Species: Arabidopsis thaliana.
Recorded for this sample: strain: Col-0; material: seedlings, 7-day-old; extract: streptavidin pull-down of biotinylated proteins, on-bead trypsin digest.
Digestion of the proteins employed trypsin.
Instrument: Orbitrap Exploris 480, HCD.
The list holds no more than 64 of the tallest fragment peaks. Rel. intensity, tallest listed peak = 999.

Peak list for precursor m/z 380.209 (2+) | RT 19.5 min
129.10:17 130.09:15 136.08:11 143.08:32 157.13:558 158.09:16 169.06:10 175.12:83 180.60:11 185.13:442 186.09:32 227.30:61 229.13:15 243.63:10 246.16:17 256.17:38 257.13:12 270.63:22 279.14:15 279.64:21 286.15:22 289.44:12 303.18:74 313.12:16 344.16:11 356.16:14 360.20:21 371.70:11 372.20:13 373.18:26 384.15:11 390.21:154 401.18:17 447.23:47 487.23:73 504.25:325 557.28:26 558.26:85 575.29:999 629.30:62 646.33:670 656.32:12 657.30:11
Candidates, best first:
#1 LAANSGAR | confident
Mods: none
Share of listed intensity explained: 93%
Bond coverage: 7 of 7
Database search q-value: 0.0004
Termini: one end was not made by the enzyme
Fragment assignments:
ion	m/z
y1	175.12
y2	246.16
y3	303.18
y4	390.21
y5	504.25
y6	575.29
y7	646.33
b2	185.13
b3	256.17
y1-NH3	158.09
y2-NH3	229.13
y3-NH3	286.15
y4-H2O	372.20
y4-NH3	373.18
y5-NH3	487.23
y5-H2O^2+	243.63
y6-H2O	557.28
y6-NH3	558.26
y6-H2O^2+	279.14
y6-NH3^2+	279.64
y7-NH3	629.30
a2	157.13
prec-NH3^2+	371.70
int. AA	143.08
int. AN	186.09
int. AAN	257.13
int. AANS	344.16